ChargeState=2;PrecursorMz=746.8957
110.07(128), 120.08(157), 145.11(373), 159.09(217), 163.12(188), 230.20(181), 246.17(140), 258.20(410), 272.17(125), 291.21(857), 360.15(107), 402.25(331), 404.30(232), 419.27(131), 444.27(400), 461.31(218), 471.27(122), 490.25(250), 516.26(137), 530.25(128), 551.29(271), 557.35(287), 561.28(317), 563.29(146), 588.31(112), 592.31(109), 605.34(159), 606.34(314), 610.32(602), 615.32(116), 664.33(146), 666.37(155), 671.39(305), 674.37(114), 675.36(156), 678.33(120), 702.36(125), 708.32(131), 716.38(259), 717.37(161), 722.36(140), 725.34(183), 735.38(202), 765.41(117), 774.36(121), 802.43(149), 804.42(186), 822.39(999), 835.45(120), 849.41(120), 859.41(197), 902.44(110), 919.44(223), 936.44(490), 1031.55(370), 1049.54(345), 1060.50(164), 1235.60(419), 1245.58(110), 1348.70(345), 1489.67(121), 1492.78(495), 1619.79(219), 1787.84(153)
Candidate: (+144.10)-LWINPDC(+45.99)GLK(+144.10)
Estimated confidence: 0.99
Molecular formula: C62[13C]6H109N15[15N]2O16S2 | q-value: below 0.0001 | Protein match: 5-methyltetrahydropteroyltriglutamate--homocysteine methyltransferase (metE, B5ELU7) | Protein positions: 749-758 | Residues whose order the peaks leave open: C7-G8
Annotation: 159.09 [Imm-W], 230.20 [a(1)], 258.20 [b(1)], 291.21 [y(1)], 404.30 [y(2)], 444.27 [b(2)], 516.26 [y(8)-H2O++], 557.35 [b(3)], 610.32 [y(4)], 671.39 [b(4)], 708.32 [y(5)-NH3], 725.34 [y(5)], 822.39 [y(6)], 936.44 [y(7)], 1235.60 [y(9)], 1492.78 [prec]

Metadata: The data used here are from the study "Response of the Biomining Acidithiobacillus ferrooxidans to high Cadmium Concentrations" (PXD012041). The sample analysed here came from Acidithiobacillus ferrooxidans ATCC 53993. Recorded for this sample: strain: ATCC 53993; material: cells; itraq mix: control (114), adapted to 100 mM CdSO4 (115), 60 min shock in 75 mM CdSO4 (116). The sample was digested using trypsin. Analysis was carried out on TripleTOF 5600.